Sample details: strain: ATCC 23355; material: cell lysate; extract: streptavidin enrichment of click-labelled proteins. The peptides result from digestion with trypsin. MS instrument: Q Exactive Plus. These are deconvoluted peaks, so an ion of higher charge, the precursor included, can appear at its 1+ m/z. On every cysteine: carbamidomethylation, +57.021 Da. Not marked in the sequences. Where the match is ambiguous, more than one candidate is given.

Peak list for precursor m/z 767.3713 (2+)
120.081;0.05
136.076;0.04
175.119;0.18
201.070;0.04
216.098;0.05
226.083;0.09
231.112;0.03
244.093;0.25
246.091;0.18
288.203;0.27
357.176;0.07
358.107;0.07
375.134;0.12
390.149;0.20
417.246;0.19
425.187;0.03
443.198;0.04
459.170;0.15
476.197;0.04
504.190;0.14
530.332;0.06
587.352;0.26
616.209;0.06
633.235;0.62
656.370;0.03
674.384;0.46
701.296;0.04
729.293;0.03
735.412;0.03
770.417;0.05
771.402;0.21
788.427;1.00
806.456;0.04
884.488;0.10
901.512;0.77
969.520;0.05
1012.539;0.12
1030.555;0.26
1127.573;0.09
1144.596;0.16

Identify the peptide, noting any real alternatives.
[Gln->pyro-Glu]-QFMNELNSGLELR - almost certain, 99%

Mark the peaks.
y1 175.119, y2 288.203, y3 417.246, y4 530.332, y5 587.352, y6 674.384, y7 788.427, y8 901.512, y9 1030.555, y10 1144.596, b3 390.149, b4 504.190, b5 633.235, y6-18 656.370, y7-18 770.417, y7-17 771.402, y8-17 884.488, y9-18 1012.539, y10-17 1127.573, b5-17 616.209, b6-17 729.293, a2 231.112, a4 476.197, int(NE-28) 216.098, int(NE-18) 226.083, int(NE) 244.093, int(MN) 246.091, int(NEL) 357.176, int(MNE) 375.134, immonium F 120.081

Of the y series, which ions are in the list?
y1, y2, y3, y4, y5, y6, y7, y8, y9 and y10.

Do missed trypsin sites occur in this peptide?
None.

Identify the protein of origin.
Cytidine deaminase (cdd, A0A7H8UF76), residues 134 to 146.

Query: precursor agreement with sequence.
Calc. m/z 767.3719, error -0.8 ppm.